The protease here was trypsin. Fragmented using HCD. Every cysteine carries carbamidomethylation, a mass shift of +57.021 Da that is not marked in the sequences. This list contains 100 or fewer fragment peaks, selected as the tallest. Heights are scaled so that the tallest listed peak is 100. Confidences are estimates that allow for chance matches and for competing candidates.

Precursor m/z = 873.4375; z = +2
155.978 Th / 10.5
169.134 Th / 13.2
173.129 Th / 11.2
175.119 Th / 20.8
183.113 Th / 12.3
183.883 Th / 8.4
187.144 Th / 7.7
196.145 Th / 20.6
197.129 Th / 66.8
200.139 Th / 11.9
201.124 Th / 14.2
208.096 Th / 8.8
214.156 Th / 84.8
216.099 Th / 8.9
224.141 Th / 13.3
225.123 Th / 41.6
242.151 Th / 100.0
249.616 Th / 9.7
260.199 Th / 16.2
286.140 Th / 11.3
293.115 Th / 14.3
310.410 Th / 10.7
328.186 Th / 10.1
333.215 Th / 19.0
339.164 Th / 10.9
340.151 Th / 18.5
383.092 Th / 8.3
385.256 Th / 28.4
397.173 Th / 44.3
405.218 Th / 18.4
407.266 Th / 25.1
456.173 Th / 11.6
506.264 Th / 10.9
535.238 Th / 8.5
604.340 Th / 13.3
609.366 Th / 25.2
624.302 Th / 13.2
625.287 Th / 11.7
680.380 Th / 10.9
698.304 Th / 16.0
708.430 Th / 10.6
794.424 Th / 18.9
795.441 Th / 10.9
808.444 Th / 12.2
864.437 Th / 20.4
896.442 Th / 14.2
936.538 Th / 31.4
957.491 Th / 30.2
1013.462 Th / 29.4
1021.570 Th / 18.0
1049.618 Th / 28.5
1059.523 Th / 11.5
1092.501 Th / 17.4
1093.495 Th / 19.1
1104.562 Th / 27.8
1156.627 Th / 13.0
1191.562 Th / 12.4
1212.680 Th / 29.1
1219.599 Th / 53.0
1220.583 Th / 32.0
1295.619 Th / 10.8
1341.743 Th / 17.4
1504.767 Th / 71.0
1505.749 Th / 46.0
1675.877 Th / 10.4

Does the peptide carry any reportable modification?
No modifications to list.

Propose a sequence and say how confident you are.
{"QIDGLDFYNCIFLK": "99%"}

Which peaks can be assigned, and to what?
mz,ion
214.156,a2
224.141,b2-H2O
225.123,b2-NH3
242.151,b2
260.199,y2
286.140,int IDG
339.164,b3-H2O
340.151,b3-NH3
397.173,b4-NH3
407.266,y3
535.238,int NCIF
624.302,b6-H2O
625.287,b6-NH3
680.380,y5
794.424,y6
864.437,prec-H2O++
957.491,y7
1104.562,y8
1219.599,y9
Likely co-fragmented peptide: IQYEYLDIVYLSVK/2 at m/z 873.48, with y3 333.215, b3 405.218, y5 609.366, y6 708.430, y8 936.538, y11 1341.743